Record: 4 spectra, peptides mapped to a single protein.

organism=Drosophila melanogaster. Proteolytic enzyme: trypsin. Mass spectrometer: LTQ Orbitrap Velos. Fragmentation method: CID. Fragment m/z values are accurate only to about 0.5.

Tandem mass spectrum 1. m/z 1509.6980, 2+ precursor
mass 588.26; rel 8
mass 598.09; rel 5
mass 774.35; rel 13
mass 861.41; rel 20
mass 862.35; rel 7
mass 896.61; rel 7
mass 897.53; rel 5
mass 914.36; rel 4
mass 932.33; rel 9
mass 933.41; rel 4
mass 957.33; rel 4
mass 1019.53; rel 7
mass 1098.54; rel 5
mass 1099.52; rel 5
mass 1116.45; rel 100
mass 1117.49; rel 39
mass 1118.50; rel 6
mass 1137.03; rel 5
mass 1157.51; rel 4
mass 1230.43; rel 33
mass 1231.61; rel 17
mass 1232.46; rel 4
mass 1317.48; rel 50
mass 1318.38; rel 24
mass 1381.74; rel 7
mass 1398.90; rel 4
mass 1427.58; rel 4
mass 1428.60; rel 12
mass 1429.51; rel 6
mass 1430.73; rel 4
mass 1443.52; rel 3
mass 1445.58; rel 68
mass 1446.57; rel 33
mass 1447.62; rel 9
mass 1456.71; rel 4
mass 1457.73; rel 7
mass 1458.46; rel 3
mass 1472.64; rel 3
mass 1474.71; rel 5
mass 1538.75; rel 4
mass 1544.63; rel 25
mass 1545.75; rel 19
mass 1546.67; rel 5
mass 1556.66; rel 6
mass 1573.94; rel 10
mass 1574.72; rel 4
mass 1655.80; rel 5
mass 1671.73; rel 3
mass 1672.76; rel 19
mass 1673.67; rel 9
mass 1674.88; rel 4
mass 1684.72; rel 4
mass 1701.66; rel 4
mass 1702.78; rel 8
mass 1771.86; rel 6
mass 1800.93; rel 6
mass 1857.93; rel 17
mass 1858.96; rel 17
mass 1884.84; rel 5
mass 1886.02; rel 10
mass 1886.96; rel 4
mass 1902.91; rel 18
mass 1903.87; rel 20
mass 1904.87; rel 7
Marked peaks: y4 at 588.26 | y5 at 774.35 | y6 at 861.41 | y7 at 932.33 | y8 at 1019.53 | y9 at 1116.45 | y10 at 1230.43 | y11 at 1317.48 | y12 at 1445.58 | y13 at 1544.63 | y14 at 1672.76 | y15 at 1800.93 | y16 at 1857.93 | b14 at 1474.71 | b16 at 1701.66 | b18 at 1902.91 | y9-H2O at 1098.54 | y12-H2O at 1427.58 | y12-NH3 at 1428.60 | y14-NH3 at 1655.80 | y19-H2O++ at 1137.03 | b14-H2O at 1456.71 | b14-NH3 at 1457.73 | b15-NH3 at 1556.66 | b16-NH3 at 1684.72 | b17-NH3 at 1771.86 | b18-H2O at 1884.84 | y6 M+1 at 862.35 | y7 M+1 at 933.41 | y9 M+1 at 1117.49 | y10 M+1 at 1231.61 | y11 M+1 at 1318.38 | y12-NH3 M+1 at 1429.51 | y12 M+1 at 1446.57 | y13 M+1 at 1545.75 | y14 M+1 at 1673.67 | y16 M+1 at 1858.96 | b18 M+1 at 1903.87
Call: VSAGNSVLWSC[Carbamidomethyl]GQQVQSNPSASWSYYR
Posterior probability: 99%

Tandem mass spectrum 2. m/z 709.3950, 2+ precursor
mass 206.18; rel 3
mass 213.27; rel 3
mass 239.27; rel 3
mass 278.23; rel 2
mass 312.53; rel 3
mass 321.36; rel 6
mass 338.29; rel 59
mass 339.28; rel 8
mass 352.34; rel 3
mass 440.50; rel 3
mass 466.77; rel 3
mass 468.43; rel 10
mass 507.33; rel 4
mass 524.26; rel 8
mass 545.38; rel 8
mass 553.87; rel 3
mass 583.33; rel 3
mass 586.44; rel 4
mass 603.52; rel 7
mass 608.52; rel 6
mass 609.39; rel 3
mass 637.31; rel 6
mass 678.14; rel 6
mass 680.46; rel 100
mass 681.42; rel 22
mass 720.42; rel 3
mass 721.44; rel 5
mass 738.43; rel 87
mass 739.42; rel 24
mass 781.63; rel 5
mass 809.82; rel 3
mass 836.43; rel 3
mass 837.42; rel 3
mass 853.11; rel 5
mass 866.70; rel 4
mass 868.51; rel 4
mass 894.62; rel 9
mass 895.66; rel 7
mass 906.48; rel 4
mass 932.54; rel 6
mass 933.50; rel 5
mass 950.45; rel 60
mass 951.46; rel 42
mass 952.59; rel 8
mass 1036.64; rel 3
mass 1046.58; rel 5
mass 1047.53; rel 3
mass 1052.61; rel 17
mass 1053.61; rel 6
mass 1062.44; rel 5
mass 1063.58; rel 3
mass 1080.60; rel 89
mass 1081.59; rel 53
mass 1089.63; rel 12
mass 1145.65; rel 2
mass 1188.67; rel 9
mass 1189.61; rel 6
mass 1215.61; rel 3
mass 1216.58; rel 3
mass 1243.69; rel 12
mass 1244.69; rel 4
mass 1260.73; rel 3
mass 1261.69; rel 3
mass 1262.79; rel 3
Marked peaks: y2 at 338.29 | y4 at 524.26 | y5 at 637.31 | y6 at 738.43 | y8 at 950.45 | y9++ at 553.87 | y10++ at 603.52 | b2 at 213.27 | b4 at 468.43 | b6 at 680.46 | b8 at 894.62 | b10 at 1080.60 | b11 at 1243.69 | y4-NH3 at 507.33 | y6-H2O at 720.42 | y6-NH3 at 721.44 | y7-NH3 at 836.43 | y8-H2O at 932.54 | y9-NH3 at 1089.63 | y10-NH3 at 1188.67 | a10 at 1052.61 | b6 M+1 at 681.42 | y6 M+1 at 739.42 | y8 M+1 at 951.46 | b10 M+1 at 1081.59 | y10-NH3 M+1 at 1189.61 | b11 M+1 at 1244.69
Call: VLVRPDTLGEYR
Posterior probability: 99%

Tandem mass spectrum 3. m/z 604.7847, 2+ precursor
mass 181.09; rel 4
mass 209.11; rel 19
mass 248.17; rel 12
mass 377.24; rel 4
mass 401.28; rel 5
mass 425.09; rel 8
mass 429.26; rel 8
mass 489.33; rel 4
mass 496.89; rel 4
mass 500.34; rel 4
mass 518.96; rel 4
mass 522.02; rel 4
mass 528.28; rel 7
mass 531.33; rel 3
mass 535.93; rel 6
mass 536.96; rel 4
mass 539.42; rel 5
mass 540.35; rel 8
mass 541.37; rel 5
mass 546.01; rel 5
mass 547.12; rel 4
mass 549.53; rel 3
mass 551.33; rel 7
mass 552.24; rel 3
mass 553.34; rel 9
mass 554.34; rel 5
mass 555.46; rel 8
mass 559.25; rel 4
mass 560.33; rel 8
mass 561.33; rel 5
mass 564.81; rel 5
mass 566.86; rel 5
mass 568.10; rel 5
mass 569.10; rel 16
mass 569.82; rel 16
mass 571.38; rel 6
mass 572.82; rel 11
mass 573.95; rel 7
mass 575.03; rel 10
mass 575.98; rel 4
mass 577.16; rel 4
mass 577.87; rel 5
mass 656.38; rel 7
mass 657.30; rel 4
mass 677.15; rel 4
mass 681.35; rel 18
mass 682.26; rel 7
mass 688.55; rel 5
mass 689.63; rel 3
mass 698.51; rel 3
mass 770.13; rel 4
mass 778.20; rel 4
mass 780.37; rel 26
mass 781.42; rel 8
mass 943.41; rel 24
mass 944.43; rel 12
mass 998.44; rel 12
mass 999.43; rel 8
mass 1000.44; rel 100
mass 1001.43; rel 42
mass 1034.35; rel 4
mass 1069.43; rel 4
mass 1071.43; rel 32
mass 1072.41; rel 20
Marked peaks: y4 at 553.34 | y5 at 681.35 | y6 at 780.37 | y7 at 943.41 | y8 at 1000.44 | y9 at 1071.43 | b2 at 209.11 | b4 at 429.26 | b5 at 528.28 | b6 at 656.38 | b3-H2O at 248.17 | a2 at 181.09 | a4 at 401.28 | y5 M+1 at 682.26 | y6 M+1 at 781.42 | y7 M+1 at 944.43 | y8 M+1 at 1001.43 | y9 M+1 at 1072.41
Call: HAGYVQC[Carbamidomethyl]FAR
Posterior probability: 99%

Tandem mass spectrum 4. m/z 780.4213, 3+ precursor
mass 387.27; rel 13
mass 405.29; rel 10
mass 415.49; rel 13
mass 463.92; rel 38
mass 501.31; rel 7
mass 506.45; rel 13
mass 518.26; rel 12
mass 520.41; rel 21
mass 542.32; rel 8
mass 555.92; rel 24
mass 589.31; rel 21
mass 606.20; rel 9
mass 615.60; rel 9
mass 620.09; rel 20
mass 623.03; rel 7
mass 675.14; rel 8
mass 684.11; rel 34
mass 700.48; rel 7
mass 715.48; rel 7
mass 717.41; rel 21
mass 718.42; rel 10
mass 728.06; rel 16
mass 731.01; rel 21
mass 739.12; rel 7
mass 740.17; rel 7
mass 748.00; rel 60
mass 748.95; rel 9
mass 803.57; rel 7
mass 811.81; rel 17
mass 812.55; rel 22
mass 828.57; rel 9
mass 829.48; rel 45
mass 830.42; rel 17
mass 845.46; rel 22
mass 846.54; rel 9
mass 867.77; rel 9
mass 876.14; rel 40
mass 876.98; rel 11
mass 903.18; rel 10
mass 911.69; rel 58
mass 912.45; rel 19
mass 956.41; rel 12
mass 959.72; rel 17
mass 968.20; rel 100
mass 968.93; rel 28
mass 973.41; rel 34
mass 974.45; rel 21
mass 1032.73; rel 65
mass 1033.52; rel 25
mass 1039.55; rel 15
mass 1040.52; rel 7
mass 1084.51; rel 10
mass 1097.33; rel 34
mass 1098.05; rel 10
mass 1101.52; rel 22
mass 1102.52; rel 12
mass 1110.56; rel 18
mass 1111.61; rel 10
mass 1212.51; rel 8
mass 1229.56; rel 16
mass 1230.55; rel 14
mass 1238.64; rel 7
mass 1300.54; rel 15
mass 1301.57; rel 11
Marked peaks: y3 at 405.29 | y4 at 518.26 | y5 at 589.31 | y6 at 717.41 | y7 at 845.46 | y8 at 973.41 | y9 at 1101.52 | y10 at 1229.56 | y10++ at 615.60 | y11 at 1300.54 | b4 at 501.31 | b6 at 715.48 | b7 at 829.48 | b7++ at 415.49 | b8++ at 463.92 | b9 at 1039.55 | b9++ at 520.41 | b10 at 1110.56 | b10++ at 555.92 | b11 at 1238.64 | b11++ at 620.09 | b12++ at 684.11 | b13++ at 748.00 | b14++ at 811.81 | b15++ at 876.14 | b16++ at 911.69 | b17++ at 968.20 | b18++ at 1032.73 | b19++ at 1097.33 | y6-NH3 at 700.48 | y8-NH3 at 956.41 | y9-NH3 at 1084.51 | b13-H2O++ at 739.12 | y6 M+1 at 718.42 | b7 M+1 at 830.42 | y7 M+1 at 846.54 | y8 M+1 at 974.45 | b9 M+1 at 1040.52 | y9 M+1 at 1102.52 | b10 M+1 at 1111.61 | y10 M+1 at 1230.55 | y11 M+1 at 1301.57
Call: HIHITLNPLAQQQQQALEEK
Posterior probability: 99%

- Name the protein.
  Interference hedgehog (ihog, Q9VM64).

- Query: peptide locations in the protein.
  VLVRPDTLGEYR (120-131), VSAGNSVLWSCGQQVQSNPSASWSYYR (169-195), HAGYVQCFAR (414-423), HIHITLNPLAQQQQQALEEK (771-790).

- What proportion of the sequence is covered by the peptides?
  8%, that is 69 of 886 residues.